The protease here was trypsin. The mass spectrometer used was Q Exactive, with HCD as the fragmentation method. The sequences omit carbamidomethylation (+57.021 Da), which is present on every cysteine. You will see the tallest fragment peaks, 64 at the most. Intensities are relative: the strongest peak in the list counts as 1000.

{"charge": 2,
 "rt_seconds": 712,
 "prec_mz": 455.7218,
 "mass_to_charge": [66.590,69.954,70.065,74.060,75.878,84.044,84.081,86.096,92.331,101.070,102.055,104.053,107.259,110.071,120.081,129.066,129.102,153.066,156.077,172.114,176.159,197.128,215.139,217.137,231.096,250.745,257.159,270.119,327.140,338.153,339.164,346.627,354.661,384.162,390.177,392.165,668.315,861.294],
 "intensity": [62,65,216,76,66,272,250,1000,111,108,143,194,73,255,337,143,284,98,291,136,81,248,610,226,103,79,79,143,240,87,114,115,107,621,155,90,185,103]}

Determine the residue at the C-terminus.
Histidine, H.

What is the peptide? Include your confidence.
EIGGGIGGGGH
Certainty: 0.99
Alternatives: none in contention

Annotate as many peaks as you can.
84.04 → imm E-H2O
86.10 → imm L/I
102.06 → a1
110.07 → imm H
156.08 → y1
215.14 → a2
270.12 → y3
327.14 → y4
339.16 → b4-H2O
384.16 → y5
668.32 → y9

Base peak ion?
You are looking at imm L/I at m/z 86.096, which corresponds to the immonium ion of leucine or isoleucine.